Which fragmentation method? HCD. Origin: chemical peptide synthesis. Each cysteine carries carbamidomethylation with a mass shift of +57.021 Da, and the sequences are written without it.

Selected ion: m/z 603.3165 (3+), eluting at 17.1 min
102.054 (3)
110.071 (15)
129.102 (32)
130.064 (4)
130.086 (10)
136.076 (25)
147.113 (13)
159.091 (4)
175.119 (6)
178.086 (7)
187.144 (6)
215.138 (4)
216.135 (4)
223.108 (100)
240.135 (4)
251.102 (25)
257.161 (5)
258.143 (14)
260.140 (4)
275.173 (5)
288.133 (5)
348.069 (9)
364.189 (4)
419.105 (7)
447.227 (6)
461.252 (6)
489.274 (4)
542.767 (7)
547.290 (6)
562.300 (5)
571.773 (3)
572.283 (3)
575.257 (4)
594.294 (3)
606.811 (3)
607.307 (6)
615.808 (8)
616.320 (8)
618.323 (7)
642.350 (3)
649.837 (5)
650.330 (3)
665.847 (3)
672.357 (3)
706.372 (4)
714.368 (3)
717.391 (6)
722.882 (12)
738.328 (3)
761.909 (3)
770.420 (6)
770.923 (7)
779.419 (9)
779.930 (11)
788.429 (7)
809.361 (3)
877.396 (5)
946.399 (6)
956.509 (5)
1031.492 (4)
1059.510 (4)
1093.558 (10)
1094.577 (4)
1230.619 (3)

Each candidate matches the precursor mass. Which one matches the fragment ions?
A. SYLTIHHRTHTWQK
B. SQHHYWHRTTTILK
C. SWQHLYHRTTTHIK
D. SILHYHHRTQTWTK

Option A: SYLTIHHRTHTWQK.

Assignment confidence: 99%
Annotated peaks: 223.11 a2; 129.10 y1-H2O; 136.08 Imm-Y; 251.10 b2; 110.07 Imm-H; 258.14 y2-NH3; 147.11 y1; 722.88 y11 2+; 1093.56 y8; 130.09 y1-NH3; 779.42 y12 2+; 615.81 y9 2+; 770.92 y12-NH3 2+; 607.31 y9-NH3 2+; 547.29 y8 2+; 461.25 y3; 770.42 y12-H2O 2+; 187.14 internal LT-CO; 447.23 b4-H2O; 275.17 y2; 257.16 y2-H2O; 288.13 internal TW; 956.51 y7; 562.30 y4; 260.14 internal TW-CO; 159.09 Imm-W; 215.14 internal LT; 364.19 b3; 606.81 y9-H2O 2+; 1230.62 y9; 665.85 b11-NH3 2+; 672.36 y10 2+; 714.37 y11-NH3 2+